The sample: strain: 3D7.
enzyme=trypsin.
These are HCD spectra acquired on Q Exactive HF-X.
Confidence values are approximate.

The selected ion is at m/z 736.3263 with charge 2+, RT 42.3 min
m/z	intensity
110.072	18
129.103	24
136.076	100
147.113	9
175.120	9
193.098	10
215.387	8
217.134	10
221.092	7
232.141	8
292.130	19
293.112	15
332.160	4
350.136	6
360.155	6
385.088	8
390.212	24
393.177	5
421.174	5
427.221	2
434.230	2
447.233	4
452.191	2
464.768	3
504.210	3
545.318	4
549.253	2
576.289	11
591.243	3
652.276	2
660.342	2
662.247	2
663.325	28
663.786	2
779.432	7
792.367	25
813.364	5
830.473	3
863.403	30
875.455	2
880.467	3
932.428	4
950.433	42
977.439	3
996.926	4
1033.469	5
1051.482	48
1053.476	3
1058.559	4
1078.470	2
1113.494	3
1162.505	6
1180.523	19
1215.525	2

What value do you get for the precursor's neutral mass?
A neutral mass of 1470.638 Da follows from (m/z − 1.00728) × 2.

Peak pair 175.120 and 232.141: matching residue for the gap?
A residue mass of 57.021, that of glycine (G), matches the observed gap of 57.021.

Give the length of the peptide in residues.
14 amino acid residues.

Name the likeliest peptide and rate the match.
AGYETSAESWGTGR
Estimated confidence: firm

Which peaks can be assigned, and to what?
imm Y 136.076
y1 175.120
int GY-CO 193.098
int GY 221.092
y2 232.141
b3 292.130
int YE 293.112
int GYE 350.136
y4 390.212
a4 393.177
b4 421.174
b5-H2O 504.210
y5 576.289
b6-H2O 591.243
y6 663.325
y12-NH3(2+) 663.786
y7 792.367
y8 863.403
y9-H2O 932.428
y9 950.433
y10-H2O 1033.469
y10 1051.482
y11-H2O 1162.505
y11 1180.523

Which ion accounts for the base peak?
At m/z 136.076 the ion is imm Y, which denotes the immonium ion of tyrosine.

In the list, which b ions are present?
b3 and b4.

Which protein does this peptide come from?
Large ribosomal subunit protein uL4 (PF3D7_0507100, Q8I431), residues 58 to 71.

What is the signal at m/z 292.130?
At m/z 292.130 the ion is b3, which denotes the first 3 residues (AGY), charge 1+.